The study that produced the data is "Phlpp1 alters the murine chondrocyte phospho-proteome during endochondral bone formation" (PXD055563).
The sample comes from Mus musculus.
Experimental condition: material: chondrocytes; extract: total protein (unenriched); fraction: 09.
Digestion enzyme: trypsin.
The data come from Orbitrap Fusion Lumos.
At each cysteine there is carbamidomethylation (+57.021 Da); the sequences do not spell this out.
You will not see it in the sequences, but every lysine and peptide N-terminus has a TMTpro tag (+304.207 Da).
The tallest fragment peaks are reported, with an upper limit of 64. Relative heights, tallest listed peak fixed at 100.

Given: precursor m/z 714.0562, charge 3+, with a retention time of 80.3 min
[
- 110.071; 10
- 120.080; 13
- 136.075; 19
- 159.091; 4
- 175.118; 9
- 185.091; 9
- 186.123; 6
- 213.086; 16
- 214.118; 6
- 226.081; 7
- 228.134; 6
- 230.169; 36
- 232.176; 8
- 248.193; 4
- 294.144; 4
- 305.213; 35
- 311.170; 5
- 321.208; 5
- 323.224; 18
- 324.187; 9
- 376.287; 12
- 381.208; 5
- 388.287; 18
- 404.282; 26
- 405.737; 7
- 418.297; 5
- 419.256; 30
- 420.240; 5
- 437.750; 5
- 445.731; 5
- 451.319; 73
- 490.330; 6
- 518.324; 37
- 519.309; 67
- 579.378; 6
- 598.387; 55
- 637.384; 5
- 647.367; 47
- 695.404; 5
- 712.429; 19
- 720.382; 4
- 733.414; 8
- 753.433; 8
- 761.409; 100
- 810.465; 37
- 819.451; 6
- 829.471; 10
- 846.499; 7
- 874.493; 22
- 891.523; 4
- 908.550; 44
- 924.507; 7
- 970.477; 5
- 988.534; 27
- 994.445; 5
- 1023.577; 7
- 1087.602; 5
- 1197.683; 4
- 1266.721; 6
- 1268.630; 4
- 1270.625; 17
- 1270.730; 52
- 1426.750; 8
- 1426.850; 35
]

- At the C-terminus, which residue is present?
  It is lysine (K).

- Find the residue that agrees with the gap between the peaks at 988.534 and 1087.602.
  The residue matching the gap of 99.068 is valine (V), residue mass 99.068.

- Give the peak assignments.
  imm(F) = 120.080; int(PD-CO) = 185.091; int(NV-CO) = 186.123; int(PD) = 213.086; int(NV) = 214.118; int(NI) = 228.134; tag ion = 305.213; y4²⁺ = 405.737; b1 = 419.256; y1 = 451.319; a2 = 490.330; b2 = 518.324; y2 = 598.387; b3 = 647.367; y3-H2O = 695.404; a4 = 733.414; b4 = 761.409; y4 = 810.465; a5 = 846.499; b5 = 874.493; y5 = 924.507; b6 = 988.534; b7 = 1087.602

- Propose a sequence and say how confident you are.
  1. NVENINVENPDFK, secure, 99%
Further peaks fit a co-eluting peptide: VDPVNFK, 2+, precursor 713.93. Ions: b2 = 519.309; y3 = 712.429; b5 = 829.471; y5 = 908.550; y6 = 1023.577